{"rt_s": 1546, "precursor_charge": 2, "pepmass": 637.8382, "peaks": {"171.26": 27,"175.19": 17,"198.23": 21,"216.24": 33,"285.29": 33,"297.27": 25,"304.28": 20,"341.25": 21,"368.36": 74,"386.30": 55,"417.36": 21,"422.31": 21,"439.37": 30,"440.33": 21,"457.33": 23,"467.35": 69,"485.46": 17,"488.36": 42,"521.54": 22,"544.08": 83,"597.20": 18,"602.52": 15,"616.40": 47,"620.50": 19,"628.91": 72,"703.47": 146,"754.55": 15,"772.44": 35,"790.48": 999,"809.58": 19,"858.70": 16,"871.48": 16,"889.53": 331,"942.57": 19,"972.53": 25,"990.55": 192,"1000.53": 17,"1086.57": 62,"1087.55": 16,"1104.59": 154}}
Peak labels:
175.19 y1 +R
304.28 y2 +E
417.36 y3 +I
488.36 y4 +A
616.40 y5 +Q
703.47 y6 +S
790.48 y7 +S
889.53 y8 +V
990.55 y9 +T
1104.59 y10 +N
171.26 b2 +GI
285.29 b3 +N
386.30 b4 +T
772.44 y7-18
972.53 y9-18
1086.57 y10-18
544.08 y10-18(2+)
368.36 b4-18
467.35 b5-18
457.33 a5
628.91 precursor-18(2+)
Putative IDs: {"GINTVSSQAIER": "confident"}
Calculated mass: 1273.6626 Da
Precursor error: -0.6 ppm
Backbone bonds with an ion: 10 of 11

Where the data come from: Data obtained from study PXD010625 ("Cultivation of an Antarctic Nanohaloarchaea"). Recorded for this sample: run type: fraction series; organism: Candidatus Nanohaloarchaeum antarcticus with Halorubrum lacusprofundi (enrichment co-culture); material: cells (whole cell protein extract); extract: SDS-PAGE gel slice, in-gel trypsin digest; fraction: gel slice below 52 kDa. Cleavage enzyme: trypsin. MS/MS acquired on Orbitrap Fusion Lumos. Low-resolution MS/MS; allow 0.5 m/z on fragment masses.